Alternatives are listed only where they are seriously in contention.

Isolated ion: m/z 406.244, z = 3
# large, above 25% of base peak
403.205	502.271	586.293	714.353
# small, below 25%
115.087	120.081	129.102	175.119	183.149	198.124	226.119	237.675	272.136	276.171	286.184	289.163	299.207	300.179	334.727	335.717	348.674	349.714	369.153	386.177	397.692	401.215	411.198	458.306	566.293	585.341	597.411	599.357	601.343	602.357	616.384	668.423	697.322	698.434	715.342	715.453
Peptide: FKLINVVNNR
ID confidence: 99%
Calculated mass: 1215.7088 Da
Bonds covered: 6 of 9
Measured neutral mass: 1215.710 Da
Annotated peaks:
- 175.119: y1
- 289.163: y2
- 403.205: y3
- 502.271: y4
- 601.343: y5
- 276.171: b2
- 616.384: b5
- 715.453: b6
- 272.136: y2-NH3
- 386.177: y3-NH3
- 599.357: b5-NH3
- 300.179: b5-NH3^2
- 349.714: b6-NH3^2
- 120.081: Imm-F

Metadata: Derived from Akkermansia muciniphila ATCC BAA-835. Recorded for this sample: strain: MucT (ATCC BAA-835); material: cells; medium: basal medium; treatment: vehicle control; time: 12 h. Protease: trypsin. Instrument = Orbitrap Exploris 480; fragmentation = HCD.